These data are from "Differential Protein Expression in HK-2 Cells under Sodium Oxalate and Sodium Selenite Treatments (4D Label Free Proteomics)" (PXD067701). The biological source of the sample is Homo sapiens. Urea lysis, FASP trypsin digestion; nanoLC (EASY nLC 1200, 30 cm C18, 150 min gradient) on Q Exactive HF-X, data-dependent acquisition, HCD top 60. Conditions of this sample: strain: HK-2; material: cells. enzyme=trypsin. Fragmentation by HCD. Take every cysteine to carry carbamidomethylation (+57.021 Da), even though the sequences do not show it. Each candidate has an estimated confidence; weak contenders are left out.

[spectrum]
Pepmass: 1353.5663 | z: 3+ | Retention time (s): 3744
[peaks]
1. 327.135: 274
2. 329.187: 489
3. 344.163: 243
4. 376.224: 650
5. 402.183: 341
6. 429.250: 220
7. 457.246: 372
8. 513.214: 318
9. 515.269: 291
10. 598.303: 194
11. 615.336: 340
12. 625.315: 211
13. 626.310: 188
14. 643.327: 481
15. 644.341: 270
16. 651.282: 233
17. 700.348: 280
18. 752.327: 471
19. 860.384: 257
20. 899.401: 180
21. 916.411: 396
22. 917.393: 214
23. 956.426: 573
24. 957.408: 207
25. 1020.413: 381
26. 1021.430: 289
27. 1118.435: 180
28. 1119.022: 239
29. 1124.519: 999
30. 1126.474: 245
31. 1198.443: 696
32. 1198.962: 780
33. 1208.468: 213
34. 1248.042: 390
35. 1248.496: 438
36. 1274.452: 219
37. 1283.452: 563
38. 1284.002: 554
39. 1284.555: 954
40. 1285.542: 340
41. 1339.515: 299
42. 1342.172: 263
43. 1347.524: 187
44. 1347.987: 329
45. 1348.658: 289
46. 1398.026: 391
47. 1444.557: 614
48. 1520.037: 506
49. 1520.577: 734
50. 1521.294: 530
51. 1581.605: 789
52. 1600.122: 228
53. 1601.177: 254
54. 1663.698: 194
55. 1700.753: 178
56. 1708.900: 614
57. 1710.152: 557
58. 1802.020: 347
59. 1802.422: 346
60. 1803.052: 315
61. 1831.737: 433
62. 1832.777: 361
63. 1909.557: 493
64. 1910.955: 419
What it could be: {"LQSGAWGCCPFTQAVCCEDHIHCCPAGFTCDTQK": 0.99}
Chemical formula: C167H248N50O55S7; Calculated mass: 4057.6191 Da; Precursor error: +14.3 ppm; Cleavages seen: 19 of 33; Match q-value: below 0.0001; Source protein: Progranulin (GRN, P28799); Protein positions: 299-332; Protein's organism: Homo sapiens; Precursor neutral mass: 4057.677 Da
Peaks accounted for: 1124.519 y10; 1284.555 y11; 1581.605 y13; 1198.443 y19^2+; 376.224 y3; 1444.557 y12; 956.426 y8; 329.187 b3; 643.327 b6; 752.327 y6; 916.411 y15^2+; 1020.413 b9; 457.246 b5; 402.183 int(SGAW); 700.348 b7; 860.384 b8; 651.282 y5; 1600.122 y26^2+; 429.250 a5; 625.315 b6-18; 626.310 b6-17; 1347.524 y22^2+; 899.401 y7; 1118.435 y18^2+